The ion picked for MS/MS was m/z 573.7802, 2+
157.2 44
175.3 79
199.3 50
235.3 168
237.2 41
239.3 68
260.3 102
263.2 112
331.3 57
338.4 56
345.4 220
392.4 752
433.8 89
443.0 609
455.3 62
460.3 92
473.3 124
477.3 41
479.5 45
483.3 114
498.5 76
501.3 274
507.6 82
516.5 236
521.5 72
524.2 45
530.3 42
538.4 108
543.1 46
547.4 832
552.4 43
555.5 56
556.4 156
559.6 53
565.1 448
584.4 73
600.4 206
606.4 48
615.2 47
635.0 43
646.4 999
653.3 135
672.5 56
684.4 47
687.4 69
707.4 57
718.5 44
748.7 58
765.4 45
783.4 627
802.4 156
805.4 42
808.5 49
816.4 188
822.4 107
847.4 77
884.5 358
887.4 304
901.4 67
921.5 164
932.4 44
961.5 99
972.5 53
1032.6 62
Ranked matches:
1. DFTHVSDVAR - 99%
Modifications: none
Theoretical neutral mass: 1145.5465 Da
Mass error: -0.6 ppm
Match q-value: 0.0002
Measured neutral mass: 1145.546 Da
What each peak is: y1+ at 175.3, y3+ at 345.4, y4+ at 460.3, y5+ at 547.4, y6+ at 646.4, y7+ at 783.4, y7++ at 392.4, y8+ at 884.5, y8++ at 443.0, y9++ at 516.5, b2+ at 263.2, b4+ at 501.3, b5+ at 600.4, b6+ at 687.4, b7+ at 802.4, b8+ at 901.4, b9+ at 972.5, y1-H2O+ at 157.2, y5-NH3+ at 530.3, y7-H2O+ at 765.4, y8-H2O++ at 433.8, b4-H2O+ at 483.3, a2+ at 235.3, a4+ at 473.3, p-H2O++ at 565.1

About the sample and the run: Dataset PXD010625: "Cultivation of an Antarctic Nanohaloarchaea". Conditions of this sample: run type: fraction series; organism: Candidatus Nanohaloarchaeum antarcticus with Halorubrum lacusprofundi (enrichment co-culture); material: cells (whole cell protein extract); extract: SDS-PAGE gel slice, in-gel trypsin digest; fraction: gel slice below 52 kDa. The digest was prepared with trypsin. MS instrument: Orbitrap Fusion Lumos. Fragment masses are of low resolution, good to about 0.5 m/z.